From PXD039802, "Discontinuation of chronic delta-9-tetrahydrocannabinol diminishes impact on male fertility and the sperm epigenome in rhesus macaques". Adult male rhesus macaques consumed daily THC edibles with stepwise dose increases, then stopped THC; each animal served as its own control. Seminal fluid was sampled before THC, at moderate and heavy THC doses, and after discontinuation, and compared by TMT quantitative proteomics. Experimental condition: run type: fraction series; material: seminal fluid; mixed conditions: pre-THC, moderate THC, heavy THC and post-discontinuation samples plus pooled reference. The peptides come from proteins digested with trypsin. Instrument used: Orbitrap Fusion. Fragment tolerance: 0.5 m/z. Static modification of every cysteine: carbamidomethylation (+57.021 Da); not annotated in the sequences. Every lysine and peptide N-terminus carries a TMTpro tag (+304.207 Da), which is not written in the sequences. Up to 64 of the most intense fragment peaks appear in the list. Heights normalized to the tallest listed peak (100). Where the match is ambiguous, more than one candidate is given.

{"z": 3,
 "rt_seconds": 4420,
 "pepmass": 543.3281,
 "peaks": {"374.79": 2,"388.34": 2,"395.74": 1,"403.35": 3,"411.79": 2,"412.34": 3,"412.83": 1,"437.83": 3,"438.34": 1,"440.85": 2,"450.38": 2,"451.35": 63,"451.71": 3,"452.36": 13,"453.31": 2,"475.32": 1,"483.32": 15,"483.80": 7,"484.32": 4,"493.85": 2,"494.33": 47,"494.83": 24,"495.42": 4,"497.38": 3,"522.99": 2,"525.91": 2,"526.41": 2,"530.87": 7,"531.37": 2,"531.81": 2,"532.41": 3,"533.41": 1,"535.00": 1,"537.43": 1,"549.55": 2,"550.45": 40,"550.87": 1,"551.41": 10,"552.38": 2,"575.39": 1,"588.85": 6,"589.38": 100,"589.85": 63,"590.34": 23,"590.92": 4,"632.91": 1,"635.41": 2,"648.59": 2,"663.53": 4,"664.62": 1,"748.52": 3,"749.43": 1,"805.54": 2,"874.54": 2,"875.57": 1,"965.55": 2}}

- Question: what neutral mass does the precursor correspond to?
  1626.962 Da, i.e. (m/z − 1.00728) × 3.

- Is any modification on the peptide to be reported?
  Negative.

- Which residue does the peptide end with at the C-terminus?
  Residue: lysine (K).

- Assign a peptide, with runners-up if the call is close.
  1. STAALGCLVK | confident, 99%

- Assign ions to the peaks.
  412.34 -> y4^2+ | 451.35 -> y1 | 483.32 -> b7^2+ | 497.38 -> y6^2+ | 530.87 -> b8-18^2+ | 532.41 -> y2-18 | 533.41 -> y2-18 M+1 | 550.45 -> y2 | 589.38 -> b9^2+ | 635.41 -> b4 | 663.53 -> y3 | 664.62 -> y3 M+1 | 748.52 -> b5 | 749.43 -> b5 M+1